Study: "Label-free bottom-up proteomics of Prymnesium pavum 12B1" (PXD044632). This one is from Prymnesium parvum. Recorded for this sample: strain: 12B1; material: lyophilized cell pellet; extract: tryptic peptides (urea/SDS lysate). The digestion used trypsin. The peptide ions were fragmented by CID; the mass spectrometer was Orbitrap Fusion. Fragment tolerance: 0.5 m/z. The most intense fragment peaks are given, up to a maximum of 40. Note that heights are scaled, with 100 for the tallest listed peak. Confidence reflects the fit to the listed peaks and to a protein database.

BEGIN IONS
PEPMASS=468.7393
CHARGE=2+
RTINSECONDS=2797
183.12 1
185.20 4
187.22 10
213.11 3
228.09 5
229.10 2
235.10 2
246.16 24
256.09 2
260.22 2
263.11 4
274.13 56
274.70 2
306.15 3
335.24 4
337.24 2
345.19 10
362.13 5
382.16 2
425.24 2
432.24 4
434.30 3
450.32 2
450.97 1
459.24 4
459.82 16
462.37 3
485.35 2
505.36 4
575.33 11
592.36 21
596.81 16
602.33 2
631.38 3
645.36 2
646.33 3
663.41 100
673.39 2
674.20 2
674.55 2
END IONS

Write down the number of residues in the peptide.
Residue count: 9.

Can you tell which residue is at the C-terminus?
K, lysine.

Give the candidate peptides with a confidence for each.
1) SWASAVTSK (0.99)

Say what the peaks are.
y3 335.24
y4 434.30
y5 505.36
y6 592.36
y7 663.41
b2 274.13
b3 345.19
b4 432.24
b6 602.33
y6-17 575.33
y7-18 645.36
y7-17 646.33
b5-18 485.35
a2 246.16
prec-18(2+) 459.82

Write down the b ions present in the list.
b2, b3, b4 and b6.

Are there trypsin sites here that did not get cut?
None were missed.

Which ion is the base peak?
m/z: 663.41 | Ion: y7 | Description: the last 7 residues (ASAVTSK), charge 1+

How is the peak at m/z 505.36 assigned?
That peak, m/z 505.36, is y5: the last 5 residues (AVTSK), charge 1+.